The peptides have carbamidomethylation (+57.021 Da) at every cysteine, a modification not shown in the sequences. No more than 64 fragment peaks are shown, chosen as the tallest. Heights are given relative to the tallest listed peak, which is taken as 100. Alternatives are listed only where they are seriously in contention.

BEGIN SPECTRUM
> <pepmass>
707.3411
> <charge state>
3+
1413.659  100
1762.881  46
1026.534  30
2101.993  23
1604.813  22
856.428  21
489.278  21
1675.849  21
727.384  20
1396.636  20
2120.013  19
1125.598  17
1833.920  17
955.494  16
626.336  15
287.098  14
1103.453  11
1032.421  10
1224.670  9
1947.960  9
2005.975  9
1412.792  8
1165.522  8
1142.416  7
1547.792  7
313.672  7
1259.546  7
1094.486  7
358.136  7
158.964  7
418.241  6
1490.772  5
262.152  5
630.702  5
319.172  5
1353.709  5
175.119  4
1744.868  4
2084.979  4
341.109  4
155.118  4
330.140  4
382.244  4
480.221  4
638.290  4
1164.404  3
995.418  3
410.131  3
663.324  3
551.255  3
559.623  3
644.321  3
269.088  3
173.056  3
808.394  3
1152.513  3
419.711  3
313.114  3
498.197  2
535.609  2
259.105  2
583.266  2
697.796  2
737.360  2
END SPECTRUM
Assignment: N(deam)GNASAGGHEVVAVETHAVSGR
Probability: 95%
Calculated monoisotopic mass: 2119.0043 Da; Precursor error: -1.3 ppm; From protein: Putative calcium/cation antiporter family protein (NVIE_006650, A0A060HHT6); Position in protein: 163-184
Marked peaks: [(173.056, "b2"), (175.119, "y1"), (259.105, "a3"), (269.088, "b3-18"), (287.098, "b3"), (313.672, "y6^2"), (319.172, "y3"), (330.140, "a4"), (341.109, "b4-17"), (358.136, "b4"), (418.241, "y4"), (419.711, "y8-18^2"), (489.278, "y5"), (498.197, "b6-18"), (583.266, "b13^2"), (626.336, "y6"), (727.384, "y7"), (856.428, "y8"), (955.494, "y9"), (995.418, "b11"), (1026.534, "y10"), (1094.486, "b12"), (1125.598, "y11"), (1165.522, "b13"), (1224.670, "y12"), (1353.709, "y13"), (1490.772, "y14"), (1547.792, "y15"), (1604.813, "y16"), (1675.849, "y17"), (1744.868, "y18-18"), (1762.881, "y18"), (1833.920, "y19"), (1947.960, "y20"), (2120.013, "parent")]

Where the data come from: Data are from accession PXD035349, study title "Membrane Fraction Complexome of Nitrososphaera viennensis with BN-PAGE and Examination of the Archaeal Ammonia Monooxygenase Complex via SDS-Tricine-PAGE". This sample is of Nitrososphaera viennensis EN76 origin. Conditions of this sample: strain: EN76; material: membrane fraction; medium: freshwater medium with ammonium chloride and pyruvate; setting: continuous bioreactor culture; extract: n-dodecyl-beta-D-maltoside solubilised membrane proteins, gel bands. Cleaved with trypsin. Instrument | Q Exactive HF. These are deconvoluted peaks, so an ion of higher charge, the precursor included, can appear at its 1+ m/z.